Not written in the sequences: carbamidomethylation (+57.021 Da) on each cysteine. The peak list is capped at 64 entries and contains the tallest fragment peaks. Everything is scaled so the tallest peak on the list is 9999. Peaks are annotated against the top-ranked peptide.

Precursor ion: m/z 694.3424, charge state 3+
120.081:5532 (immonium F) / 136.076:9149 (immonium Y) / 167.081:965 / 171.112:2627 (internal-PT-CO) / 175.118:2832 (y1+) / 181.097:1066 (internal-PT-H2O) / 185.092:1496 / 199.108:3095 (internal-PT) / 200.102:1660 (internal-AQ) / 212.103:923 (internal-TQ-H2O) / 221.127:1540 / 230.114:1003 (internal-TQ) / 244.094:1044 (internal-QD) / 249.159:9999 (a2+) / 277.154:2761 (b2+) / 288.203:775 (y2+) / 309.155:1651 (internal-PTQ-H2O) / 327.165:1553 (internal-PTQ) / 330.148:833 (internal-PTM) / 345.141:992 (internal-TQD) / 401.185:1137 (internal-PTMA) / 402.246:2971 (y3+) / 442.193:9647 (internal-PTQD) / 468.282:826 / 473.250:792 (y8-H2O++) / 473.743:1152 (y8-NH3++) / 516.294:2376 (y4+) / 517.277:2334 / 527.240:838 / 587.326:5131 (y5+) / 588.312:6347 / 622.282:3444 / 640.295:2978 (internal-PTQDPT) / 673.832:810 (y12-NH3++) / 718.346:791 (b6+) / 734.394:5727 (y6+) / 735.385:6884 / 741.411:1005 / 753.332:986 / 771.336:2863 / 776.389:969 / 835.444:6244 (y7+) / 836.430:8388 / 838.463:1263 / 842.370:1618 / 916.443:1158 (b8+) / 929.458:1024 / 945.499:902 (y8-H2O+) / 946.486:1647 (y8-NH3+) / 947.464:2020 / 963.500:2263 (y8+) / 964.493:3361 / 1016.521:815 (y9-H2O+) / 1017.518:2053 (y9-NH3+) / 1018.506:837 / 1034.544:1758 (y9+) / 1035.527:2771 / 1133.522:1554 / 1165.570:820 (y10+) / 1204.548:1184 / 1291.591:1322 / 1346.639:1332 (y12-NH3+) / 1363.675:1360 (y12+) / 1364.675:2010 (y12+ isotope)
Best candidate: LYPTQDPTMAQTFANNLR - very strong, 99%
PTMs: none | Elemental formula: C91H141N25O29S | Calculated monoisotopic mass: 2080.0048 Da | Error: +0.3 ppm | Intensity explained: 65% | Bonds covered: 12 of 17 | Source protein: Peroxidase (OLEA9_A080479, A0A8S0PG50) | Protein positions: 239-256 | Protein's organism: Olea europaea | Order taken from the database: L1-Y2, P3-D6, P7-T8

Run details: The sample is from Olea europaea subsp. europaea. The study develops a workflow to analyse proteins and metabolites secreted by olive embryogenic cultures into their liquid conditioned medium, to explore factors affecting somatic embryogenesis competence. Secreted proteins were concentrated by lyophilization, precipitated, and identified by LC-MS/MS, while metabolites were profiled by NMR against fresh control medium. Experimental condition: strain: cultivar Galega vulgar, embryogenic line; material: conditioned culture medium (secretome). Peptides were generated by digestion with trypsin. Which instrument? Orbitrap Exploris 240.